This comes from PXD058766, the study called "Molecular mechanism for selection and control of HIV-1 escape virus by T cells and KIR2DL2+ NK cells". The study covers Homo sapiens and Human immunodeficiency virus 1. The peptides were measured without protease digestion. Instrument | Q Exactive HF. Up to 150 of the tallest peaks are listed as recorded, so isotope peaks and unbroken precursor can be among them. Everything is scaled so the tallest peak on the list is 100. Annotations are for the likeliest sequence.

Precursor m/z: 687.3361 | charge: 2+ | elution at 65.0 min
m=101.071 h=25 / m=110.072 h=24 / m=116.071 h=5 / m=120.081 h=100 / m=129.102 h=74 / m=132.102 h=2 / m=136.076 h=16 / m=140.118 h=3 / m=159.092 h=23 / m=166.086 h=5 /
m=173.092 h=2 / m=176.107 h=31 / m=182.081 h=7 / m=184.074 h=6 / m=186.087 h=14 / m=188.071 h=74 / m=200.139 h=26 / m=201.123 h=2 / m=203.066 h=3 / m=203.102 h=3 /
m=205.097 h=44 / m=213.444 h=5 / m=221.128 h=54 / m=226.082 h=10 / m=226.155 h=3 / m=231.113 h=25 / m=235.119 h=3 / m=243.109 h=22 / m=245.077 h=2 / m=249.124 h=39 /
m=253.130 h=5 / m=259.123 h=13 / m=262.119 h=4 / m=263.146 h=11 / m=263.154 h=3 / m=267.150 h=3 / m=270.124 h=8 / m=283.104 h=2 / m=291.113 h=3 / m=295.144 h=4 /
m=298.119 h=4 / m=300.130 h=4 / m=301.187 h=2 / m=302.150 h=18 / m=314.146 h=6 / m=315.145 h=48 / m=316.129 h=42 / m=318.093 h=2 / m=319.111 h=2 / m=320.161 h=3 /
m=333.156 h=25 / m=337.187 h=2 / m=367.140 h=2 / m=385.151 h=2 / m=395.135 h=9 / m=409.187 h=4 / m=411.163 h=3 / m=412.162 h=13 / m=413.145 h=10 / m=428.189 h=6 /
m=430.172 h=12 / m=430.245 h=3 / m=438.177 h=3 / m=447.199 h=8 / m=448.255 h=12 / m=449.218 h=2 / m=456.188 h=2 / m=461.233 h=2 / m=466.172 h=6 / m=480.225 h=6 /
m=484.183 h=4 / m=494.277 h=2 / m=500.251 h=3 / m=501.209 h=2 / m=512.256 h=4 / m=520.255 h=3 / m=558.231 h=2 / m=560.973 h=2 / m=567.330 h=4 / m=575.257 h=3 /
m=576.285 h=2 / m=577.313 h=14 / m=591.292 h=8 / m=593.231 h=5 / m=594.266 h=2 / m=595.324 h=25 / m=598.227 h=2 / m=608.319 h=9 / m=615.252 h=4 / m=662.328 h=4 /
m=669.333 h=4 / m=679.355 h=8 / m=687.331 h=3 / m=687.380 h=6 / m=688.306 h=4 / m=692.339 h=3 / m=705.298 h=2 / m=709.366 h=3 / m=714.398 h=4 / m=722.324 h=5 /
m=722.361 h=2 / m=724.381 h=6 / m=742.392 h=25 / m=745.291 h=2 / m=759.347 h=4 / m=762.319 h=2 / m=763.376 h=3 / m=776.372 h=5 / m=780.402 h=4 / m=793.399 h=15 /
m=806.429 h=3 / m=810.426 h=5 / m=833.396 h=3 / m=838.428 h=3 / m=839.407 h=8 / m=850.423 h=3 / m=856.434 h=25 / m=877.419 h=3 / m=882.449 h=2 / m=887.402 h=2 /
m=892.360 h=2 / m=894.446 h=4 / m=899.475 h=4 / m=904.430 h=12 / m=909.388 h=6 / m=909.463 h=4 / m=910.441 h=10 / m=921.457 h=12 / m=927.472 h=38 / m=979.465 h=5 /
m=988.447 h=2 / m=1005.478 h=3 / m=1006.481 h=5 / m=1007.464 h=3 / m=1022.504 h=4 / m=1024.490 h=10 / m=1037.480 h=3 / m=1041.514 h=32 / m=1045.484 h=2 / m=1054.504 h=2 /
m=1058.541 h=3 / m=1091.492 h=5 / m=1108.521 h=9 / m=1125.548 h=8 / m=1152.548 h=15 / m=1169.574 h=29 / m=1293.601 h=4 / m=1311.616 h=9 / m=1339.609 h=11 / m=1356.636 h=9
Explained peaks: y1 205.097, y2 333.156, y3 447.199, y8 1054.504, y9 1125.548, b2 249.124, b3 320.161, b4 448.255, b5 595.324, b6 742.392, b7 856.434, b8 927.472, b9 1041.514, b10 1169.574, y2-H2O 315.145, y2-NH3 316.129, y3-NH3 430.172, y4-NH3 501.209, y5-NH3 615.252, y6-NH3 762.319, y7-NH3 909.388, y8-NH3 1037.480, y9-NH3 1108.521, b2-H2O 231.113, b3-H2O 302.150, b4-H2O 430.245, b5-H2O 577.313, b6-H2O 724.381, b7-H2O 838.428, b7-NH3 839.407, b8-H2O 909.463, b8-NH3 910.441, b9-NH3 1024.490, b9-H2O++ 512.256, b10-NH3 1152.548, b10-H2O++ 576.285, a2 221.128, a5 567.330, a6 714.398, a8 899.475, p++ 687.331, TA internal 173.092, NA internal 186.087, AK internal 200.139, NQ internal 243.109, FN internal 262.119, FF-CO internal 267.150, FF internal 295.144, NAN internal 300.130, TAK internal 301.187, ANQ internal 314.146, FFN internal 409.187, NANQ internal 428.189, FFNA internal 480.225, AKFF internal 494.277, immonium Q 101.071, immonium F 120.081, immonium W 159.092
What it could be:
* FTAKFFNANQW | very high
Modifications: none; Molecular formula: C67H88N16O16; Precursor mass error: +0.9 ppm; Explained intensity: 59%; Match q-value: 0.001; Species: Homo sapiens; Precursor neutral mass: 1372.658 Da